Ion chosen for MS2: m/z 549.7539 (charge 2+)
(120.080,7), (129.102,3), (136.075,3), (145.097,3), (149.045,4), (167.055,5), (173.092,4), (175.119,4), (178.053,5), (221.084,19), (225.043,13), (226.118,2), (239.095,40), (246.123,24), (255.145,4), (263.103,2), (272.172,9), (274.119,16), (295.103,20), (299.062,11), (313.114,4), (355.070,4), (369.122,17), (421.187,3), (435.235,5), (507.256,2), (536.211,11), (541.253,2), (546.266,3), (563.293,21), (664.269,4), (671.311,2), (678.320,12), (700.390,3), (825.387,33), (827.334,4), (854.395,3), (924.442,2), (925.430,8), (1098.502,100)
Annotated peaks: nothing assigned
Suggested sequence: none found

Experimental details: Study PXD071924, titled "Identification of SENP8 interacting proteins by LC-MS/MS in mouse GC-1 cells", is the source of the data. Organism of origin: Mus musculus. Sample conditions: strain: GC-1 spermatogonial cell line; material: cell lysate; extract: anti-Flag immunoprecipitation, in-gel digest. Proteins were digested with trypsin. Instrument used: Orbitrap Fusion Lumos. Note that fragments of known charge are reported as if singly charged.